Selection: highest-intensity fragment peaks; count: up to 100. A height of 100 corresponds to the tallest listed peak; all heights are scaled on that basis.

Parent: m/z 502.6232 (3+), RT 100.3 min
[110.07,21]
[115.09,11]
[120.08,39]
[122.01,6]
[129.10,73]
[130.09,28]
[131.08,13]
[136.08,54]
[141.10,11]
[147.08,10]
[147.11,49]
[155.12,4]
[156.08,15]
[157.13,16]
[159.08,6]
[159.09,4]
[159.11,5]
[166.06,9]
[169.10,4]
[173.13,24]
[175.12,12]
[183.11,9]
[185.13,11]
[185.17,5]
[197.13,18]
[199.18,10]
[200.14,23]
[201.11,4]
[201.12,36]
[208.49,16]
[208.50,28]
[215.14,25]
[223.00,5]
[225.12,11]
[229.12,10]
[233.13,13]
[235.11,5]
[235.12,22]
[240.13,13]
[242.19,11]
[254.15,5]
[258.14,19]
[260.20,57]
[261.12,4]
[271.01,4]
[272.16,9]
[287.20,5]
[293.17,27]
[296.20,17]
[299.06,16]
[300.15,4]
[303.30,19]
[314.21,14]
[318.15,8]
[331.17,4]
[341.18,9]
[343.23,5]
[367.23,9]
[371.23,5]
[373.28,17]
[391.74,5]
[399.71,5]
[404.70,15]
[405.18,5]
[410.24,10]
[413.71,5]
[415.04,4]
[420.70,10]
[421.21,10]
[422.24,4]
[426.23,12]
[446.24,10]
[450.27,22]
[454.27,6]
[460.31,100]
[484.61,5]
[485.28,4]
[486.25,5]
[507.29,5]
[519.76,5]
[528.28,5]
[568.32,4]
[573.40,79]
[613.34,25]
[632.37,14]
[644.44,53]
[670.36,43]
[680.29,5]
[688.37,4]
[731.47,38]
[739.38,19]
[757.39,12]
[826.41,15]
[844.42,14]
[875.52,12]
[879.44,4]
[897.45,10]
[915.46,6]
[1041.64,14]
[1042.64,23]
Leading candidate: ELKPYGSSAISILK
Conf.: very strong, 99%
Competing matches: -
Mods: none | Error: -1.5 ppm | Explained intensity: 60% | Bond coverage: 11 of 13 | Organism: Mus musculus
Peak annotations: y1-H2O at 129.10 | y1-NH3 at 130.09 | internal SA-CO at 131.08 | imm(Y) at 136.08 | y1 at 147.11 | internal AI-CO at 157.13 | internal SA at 159.08 | internal IS-CO at 173.13 | internal IS-H2O at 183.11 | internal AI at 185.13 | internal IS at 201.12 | a2 at 215.14 | b2-H2O at 225.12 | internal PY-CO at 233.13 | y2-H2O at 242.19 | internal SAI-H2O at 254.15 | y2 at 260.20 | internal PY at 261.12 | internal SAI at 272.16 | y5^2 at 287.20 | y6-NH3^2 at 314.21 | internal PYG at 318.15 | a3 at 343.23 | b3 at 371.23 | y3 at 373.28 | internal PYGS at 405.18 | internal KPYG at 446.24 | b4-H2O at 450.27 | y4 at 460.31 | y11^2 at 568.32 | y5 at 573.40 | b5-H2O at 613.34 | y12^2 at 632.37 | y6 at 644.44 | b6-H2O at 670.36 | b6 at 688.37 | y7 at 731.47 | b7-H2O at 757.39 | b8-H2O at 844.42 | y9 at 875.52 | b9-H2O at 915.46

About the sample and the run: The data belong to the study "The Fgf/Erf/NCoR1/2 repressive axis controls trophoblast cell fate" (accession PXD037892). This sample is of Mus musculus origin. Experimental condition: strain: TSGFP trophoblast stem cell line; material: trophoblast stem cells; genotype: Tbl1x-3xFlag overexpression; treatment: PD0325901; dose: 3 µM; extract: anti-FLAG co-immunoprecipitation of nuclear extract, on-bead digest; method: Q Exactive HF. Protease for the digest: trypsin. Peptide fragmentation: HCD.